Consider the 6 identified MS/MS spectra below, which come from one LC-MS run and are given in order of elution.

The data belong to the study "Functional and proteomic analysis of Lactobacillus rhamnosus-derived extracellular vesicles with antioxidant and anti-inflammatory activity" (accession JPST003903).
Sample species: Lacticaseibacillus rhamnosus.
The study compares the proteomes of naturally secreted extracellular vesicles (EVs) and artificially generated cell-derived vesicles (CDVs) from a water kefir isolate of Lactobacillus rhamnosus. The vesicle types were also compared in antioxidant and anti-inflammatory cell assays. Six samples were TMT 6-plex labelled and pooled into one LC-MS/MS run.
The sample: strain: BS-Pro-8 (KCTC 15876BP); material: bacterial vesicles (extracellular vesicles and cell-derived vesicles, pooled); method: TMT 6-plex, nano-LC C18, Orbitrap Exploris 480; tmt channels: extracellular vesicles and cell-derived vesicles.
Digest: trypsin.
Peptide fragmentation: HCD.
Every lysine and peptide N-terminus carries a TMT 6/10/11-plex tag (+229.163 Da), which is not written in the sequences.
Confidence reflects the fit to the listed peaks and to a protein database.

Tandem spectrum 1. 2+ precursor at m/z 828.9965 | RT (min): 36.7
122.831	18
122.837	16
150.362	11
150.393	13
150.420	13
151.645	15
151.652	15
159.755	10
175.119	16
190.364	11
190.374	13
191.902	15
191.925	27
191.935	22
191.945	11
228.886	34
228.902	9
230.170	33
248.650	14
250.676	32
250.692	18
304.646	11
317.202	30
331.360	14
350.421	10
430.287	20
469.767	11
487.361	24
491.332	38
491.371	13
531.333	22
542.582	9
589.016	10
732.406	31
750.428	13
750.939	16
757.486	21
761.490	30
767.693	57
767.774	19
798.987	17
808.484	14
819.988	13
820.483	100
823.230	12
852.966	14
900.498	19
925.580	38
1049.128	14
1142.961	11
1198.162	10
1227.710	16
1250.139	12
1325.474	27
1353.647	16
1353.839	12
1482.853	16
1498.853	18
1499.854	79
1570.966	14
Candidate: SLTSNPAPQKR, probability 0.99
Bonds covered: 6 of 10 | Taxon: Lacticaseibacillus rhamnosus | Precursor neutral mass: 1655.978 Da
Assigned peaks: y1 = 175.119; y4 = 757.486; y6 = 925.580; y9 = 1227.710; b1 = 317.202; b2 = 430.287; b3 = 531.333; b5 = 732.406; b7 = 900.498; b10 = 1482.853; p-H2O++ = 819.988; p-NH3++ = 820.483; cleaved tag = 230.170

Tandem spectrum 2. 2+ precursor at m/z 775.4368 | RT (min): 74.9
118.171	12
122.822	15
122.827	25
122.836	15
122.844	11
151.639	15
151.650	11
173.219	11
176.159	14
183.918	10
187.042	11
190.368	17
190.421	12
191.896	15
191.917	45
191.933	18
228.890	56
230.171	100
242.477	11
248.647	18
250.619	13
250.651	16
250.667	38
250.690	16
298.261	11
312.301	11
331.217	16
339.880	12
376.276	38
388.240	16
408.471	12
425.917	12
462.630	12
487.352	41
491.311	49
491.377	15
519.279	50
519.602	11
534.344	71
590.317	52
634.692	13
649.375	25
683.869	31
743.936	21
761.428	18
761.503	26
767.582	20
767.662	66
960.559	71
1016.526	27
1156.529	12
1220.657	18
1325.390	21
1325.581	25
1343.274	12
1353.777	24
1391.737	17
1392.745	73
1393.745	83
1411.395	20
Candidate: TGMAPTIDSAK, probability 0.99
Bonds covered: 7 of 10 | Taxon: Lacticaseibacillus rhamnosus | Precursor neutral mass: 1548.859 Da
Assigned peaks: y1 = 376.276; y3 = 534.344; y4 = 649.375; y7 = 960.559; b1 = 331.217; b2 = 388.240; b3 = 519.279; b4 = 590.317; b8 = 1016.526; cleaved tag = 230.171

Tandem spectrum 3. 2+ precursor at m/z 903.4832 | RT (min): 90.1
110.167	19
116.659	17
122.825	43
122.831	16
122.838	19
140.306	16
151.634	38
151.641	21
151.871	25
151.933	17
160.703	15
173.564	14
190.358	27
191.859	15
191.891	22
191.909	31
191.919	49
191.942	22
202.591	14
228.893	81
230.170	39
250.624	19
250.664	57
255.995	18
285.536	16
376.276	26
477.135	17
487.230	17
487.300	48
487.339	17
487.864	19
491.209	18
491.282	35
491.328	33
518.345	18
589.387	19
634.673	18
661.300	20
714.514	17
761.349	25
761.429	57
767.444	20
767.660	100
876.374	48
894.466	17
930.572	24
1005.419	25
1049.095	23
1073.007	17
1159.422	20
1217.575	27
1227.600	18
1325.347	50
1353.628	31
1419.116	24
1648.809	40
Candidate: EDATDDEVLAAAK, probability 0.90
Bonds covered: 6 of 12 | Precursor neutral mass: 1804.952 Da
Assigned peaks: y1 = 376.276; y3 = 518.345; y4 = 589.387; y7 = 930.572; b5 = 761.349; b6 = 876.374; b7 = 1005.419; b9 = 1217.575; p-H2O++ = 894.466; cleaved tag = 230.170

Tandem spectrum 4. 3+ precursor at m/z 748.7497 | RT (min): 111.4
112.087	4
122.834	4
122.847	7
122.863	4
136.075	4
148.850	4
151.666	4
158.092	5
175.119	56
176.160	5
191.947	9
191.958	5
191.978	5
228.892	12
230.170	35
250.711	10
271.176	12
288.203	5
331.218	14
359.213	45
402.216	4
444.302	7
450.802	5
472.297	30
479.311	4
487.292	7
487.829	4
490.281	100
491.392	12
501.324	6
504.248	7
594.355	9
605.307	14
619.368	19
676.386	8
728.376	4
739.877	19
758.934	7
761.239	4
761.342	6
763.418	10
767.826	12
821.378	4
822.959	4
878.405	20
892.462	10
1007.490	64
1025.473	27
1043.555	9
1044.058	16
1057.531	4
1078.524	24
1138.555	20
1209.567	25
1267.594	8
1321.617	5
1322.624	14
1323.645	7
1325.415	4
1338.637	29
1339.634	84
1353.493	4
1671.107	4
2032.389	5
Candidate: AKELTADTVEQYYVR, probability 0.90
Bonds covered: 6 of 14 | Taxon: Lacticaseibacillus rhamnosus | Precursor neutral mass: 2243.227 Da
Assigned peaks: y1 = 175.119; y5 = 728.376; y8 = 1057.531; b4++ = 450.802; b5++ = 501.324; b7++ = 594.355; b10++ = 758.934; b11++ = 822.959; y1-NH3 = 158.092; R-NH3 immonium = 112.087; Y immonium = 136.075; cleaved tag = 230.170
Looks chimeric with: ELFGSEDAMIR/2 at m/z 748.89, with y2 = 288.203; b2 = 472.297; y4 = 490.281; y5 = 605.307; b3 = 619.368; b4 = 676.386; b5 = 763.418; y7 = 821.378; y8 = 878.405; b6 = 892.462; b7 = 1007.490; y9 = 1025.473; b8 = 1078.524; y10 = 1138.555; b9 = 1209.567

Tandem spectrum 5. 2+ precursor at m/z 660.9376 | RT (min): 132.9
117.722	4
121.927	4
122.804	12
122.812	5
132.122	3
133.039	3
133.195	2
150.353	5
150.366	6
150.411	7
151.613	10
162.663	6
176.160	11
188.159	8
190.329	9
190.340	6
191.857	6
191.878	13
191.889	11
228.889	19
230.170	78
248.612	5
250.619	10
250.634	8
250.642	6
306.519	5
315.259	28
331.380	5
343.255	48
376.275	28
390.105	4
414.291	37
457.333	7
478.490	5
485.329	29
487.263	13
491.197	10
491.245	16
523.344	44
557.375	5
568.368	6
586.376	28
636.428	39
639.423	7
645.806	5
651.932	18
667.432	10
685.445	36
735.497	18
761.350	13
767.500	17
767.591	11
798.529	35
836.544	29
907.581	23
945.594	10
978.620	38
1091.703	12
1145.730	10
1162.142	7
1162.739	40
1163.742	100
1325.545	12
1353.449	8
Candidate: LAATVLFK, probability 0.99
Bonds covered: 7 of 7 | Taxon: Lacticaseibacillus rhamnosus | Precursor neutral mass: 1319.861 Da
Assigned peaks: y1 = 376.275; y2 = 523.344; y3 = 636.428; y4 = 735.497; y5 = 836.544; y6 = 907.581; y7 = 978.620; b1 = 343.255; b2 = 414.291; b3 = 485.329; b4 = 586.376; b5 = 685.445; b6 = 798.529; b7 = 945.594; b4-H2O = 568.368; b5-H2O = 667.432; a1 = 315.259; a3 = 457.333; p-H2O++ = 651.932; cleaved tag = 230.170

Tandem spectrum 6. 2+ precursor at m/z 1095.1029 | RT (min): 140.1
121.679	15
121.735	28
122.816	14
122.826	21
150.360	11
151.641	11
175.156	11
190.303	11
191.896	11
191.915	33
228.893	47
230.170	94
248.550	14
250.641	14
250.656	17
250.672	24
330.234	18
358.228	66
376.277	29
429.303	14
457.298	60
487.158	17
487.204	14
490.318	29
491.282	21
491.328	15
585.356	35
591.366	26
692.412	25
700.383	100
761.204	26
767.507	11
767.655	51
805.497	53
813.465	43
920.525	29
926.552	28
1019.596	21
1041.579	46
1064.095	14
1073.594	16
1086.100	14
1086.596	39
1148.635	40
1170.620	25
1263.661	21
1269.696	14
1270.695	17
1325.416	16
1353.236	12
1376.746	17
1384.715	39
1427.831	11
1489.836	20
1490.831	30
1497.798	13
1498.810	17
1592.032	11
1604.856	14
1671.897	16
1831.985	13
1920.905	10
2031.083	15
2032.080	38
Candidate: QVQDLLDEVDITTNK, probability 0.99
Bonds covered: 14 of 14 | Taxon: Lacticaseibacillus rhamnosus | Precursor neutral mass: 2188.191 Da
Assigned peaks: y1 = 376.277; y2 = 490.318; y3 = 591.366; y4 = 692.412; y5 = 805.497; y6 = 920.525; y7 = 1019.596; y8 = 1148.635; y9 = 1263.661; y10 = 1376.746; y11 = 1489.836; y12 = 1604.856; y14 = 1831.985; b1 = 358.228; b2 = 457.298; b3 = 585.356; b4 = 700.383; b5 = 813.465; b6 = 926.552; b7 = 1041.579; b8 = 1170.620; b9 = 1269.696; b10 = 1384.715; b11 = 1497.798; a1 = 330.234; a2 = 429.303; p-H2O++ = 1086.100; p-NH3++ = 1086.596; cleaved tag = 230.170; b9 M+1 = 1270.695; y11 M+1 = 1490.831; b11 M+1 = 1498.810